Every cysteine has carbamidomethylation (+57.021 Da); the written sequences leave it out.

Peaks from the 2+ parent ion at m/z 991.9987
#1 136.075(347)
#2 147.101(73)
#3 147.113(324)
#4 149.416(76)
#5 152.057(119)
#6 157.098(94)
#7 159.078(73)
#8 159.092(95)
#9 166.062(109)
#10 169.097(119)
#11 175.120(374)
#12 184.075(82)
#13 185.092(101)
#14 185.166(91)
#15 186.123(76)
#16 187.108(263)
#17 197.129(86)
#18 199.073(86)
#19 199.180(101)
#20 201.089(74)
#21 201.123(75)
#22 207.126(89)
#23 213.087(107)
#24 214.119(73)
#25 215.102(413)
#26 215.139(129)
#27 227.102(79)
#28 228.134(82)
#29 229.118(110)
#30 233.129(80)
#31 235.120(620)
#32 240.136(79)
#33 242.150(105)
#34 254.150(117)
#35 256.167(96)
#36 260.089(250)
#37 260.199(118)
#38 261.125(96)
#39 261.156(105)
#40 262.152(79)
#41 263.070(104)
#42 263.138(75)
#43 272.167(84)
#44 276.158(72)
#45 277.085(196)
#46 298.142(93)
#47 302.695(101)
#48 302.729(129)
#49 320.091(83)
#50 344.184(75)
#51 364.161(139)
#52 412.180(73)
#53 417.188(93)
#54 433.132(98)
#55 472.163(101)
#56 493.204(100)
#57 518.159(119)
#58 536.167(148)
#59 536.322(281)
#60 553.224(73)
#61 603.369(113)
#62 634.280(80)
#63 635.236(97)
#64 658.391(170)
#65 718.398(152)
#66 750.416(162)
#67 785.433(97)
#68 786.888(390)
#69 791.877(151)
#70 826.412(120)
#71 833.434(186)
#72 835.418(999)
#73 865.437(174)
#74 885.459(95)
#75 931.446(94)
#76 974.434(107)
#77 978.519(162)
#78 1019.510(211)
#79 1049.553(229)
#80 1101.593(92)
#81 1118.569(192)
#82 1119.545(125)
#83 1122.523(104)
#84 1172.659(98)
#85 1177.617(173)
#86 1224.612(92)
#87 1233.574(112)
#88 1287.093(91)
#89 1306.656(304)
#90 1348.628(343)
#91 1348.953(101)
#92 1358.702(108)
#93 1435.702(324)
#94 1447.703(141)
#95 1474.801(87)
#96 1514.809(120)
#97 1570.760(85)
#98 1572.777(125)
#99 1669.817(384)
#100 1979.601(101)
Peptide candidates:
- DVVPHEEQALDVDTIFR, secure, 99%
Elemental formula: C87H135N23O30 | Calculated mass: 1981.9745 Da | Intensity explained: 36% | Backbone bonds with an ion: 12 of 16 | Organism: Caenorhabditis elegans | Neutral mass: 1981.983 Da
Peak labels:
175.120  y1
187.108  a2
215.102  b2
364.161  int. PHE
493.204  int. PHEE
536.322  y4
750.416  y6
786.888  y13++
826.412  y14-H2O++
835.418  y14++
865.437  y7
978.519  y8
1049.553  y9
1118.569  b10
1177.617  y10
1233.574  b11
1306.656  y11
1435.702  y12
1572.777  y13
1669.817  y14

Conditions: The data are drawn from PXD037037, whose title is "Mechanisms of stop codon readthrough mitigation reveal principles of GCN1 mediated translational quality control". Species listed for the study: Caenorhabditis elegans and Homo sapiens. Enzyme used for proteolysis: trypsin. Which instrument and fragmentation? Q Exactive HF and HCD.